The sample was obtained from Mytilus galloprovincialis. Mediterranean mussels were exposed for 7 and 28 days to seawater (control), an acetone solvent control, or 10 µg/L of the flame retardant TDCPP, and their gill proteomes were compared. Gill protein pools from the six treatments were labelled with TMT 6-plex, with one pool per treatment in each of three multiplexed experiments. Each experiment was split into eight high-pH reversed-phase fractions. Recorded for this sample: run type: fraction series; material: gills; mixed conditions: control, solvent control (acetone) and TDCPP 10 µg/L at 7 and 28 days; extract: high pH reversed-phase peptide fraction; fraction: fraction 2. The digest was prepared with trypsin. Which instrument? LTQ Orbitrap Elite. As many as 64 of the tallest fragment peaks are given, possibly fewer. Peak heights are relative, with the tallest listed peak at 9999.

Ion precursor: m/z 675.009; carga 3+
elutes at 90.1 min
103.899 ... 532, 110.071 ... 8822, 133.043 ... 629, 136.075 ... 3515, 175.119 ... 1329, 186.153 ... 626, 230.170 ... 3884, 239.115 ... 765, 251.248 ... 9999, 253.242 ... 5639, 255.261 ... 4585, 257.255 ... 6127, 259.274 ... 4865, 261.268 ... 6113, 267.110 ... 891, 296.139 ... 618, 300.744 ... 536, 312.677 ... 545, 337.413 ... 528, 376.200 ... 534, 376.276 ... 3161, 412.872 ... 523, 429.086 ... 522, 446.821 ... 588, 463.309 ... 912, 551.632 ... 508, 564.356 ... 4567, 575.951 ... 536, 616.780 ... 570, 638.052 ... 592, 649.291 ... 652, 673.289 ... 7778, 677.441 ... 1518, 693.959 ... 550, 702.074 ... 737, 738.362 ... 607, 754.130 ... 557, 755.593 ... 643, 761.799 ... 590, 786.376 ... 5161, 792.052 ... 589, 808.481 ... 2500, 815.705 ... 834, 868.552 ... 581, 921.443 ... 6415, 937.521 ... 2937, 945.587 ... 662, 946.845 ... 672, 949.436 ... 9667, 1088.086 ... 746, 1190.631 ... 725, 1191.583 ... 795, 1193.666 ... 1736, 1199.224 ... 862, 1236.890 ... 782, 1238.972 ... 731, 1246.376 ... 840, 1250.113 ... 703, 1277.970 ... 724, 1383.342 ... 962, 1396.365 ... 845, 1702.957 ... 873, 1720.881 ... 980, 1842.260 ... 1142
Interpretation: TREGNDLYHEMITSK(tmt)
Probability correct: 0.99
Chemical formula: C83[13C]4H140N23[15N]O29S
Bonds covered: 9 of 14
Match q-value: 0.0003
Source protein: ATP synthase subunit beta (MGAL_10B034457, A0A8B6H7T7)
Position in protein: 266-280
Protein's organism: Mytilus galloprovincialis
Precursor neutral mass: 2022.005 Da
Stretches of unproven order: T1-D6
Peaks accounted for: immonium H = 110.071 | immonium Y = 136.075 | tag ion = 230.170 | y1 = 376.276 | y2 = 463.309 | y3 = 564.356 | b6 = 673.289 | y4 = 677.441 | b7 = 786.376 | y5 = 808.481 | a8 = 921.443 | y6 = 937.521 | b8 = 949.436